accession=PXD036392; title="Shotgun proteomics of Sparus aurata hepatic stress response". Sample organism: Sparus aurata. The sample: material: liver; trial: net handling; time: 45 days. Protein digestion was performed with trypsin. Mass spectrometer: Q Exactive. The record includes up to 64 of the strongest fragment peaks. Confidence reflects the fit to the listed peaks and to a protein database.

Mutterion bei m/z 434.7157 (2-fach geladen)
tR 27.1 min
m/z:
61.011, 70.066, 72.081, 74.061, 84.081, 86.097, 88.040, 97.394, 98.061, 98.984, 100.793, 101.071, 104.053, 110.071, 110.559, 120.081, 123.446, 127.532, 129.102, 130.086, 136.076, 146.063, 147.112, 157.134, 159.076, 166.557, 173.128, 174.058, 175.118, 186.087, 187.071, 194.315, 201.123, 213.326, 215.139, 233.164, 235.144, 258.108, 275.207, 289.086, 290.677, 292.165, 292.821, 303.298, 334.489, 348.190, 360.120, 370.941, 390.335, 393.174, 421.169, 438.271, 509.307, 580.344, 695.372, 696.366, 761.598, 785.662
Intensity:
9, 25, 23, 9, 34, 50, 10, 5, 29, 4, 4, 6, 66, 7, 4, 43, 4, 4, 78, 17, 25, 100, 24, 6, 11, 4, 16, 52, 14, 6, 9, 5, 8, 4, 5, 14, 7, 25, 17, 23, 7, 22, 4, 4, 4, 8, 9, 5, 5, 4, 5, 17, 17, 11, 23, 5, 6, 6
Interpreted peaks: 147.112 [y1 +K] | 275.207 [y2 +K] | 438.271 [y3 +Y] | 509.307 [y4 +A] | 580.344 [y5 +A] | 290.677 [y5++] | 695.372 [y6 +D] | 348.190 [y6++] | 174.058 [b1 +(ac)-M] | 289.086 [b2 +D] | 360.120 [b3 +A] | 129.102 [y1-H2O] | 130.086 [y1-NH3] | 146.063 [a1] | 159.076 [internal-DA-CO] | 187.071 [internal-DA] | 258.108 [internal-DAA] | 292.165 [internal-YK] | 421.169 [internal-DAAY] | 84.081 [imm(K-NH3)] | 88.040 [imm(D)] | 104.053 [imm(M)] | 136.076 [imm(Y)]
Call: (ac)-MDAAYKK
P(correct): 0.99
Other candidates: none
Molecular formula: C38H61N9O12S
Monoisotopic mass: 867.4160 Da
Explained intensity: 63%
Bonds covered: 6 of 6
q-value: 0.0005
Protein match: Phenylalanine-4-hydroxylase (PAH, A0A671WTF0)
Organism: Sparus aurata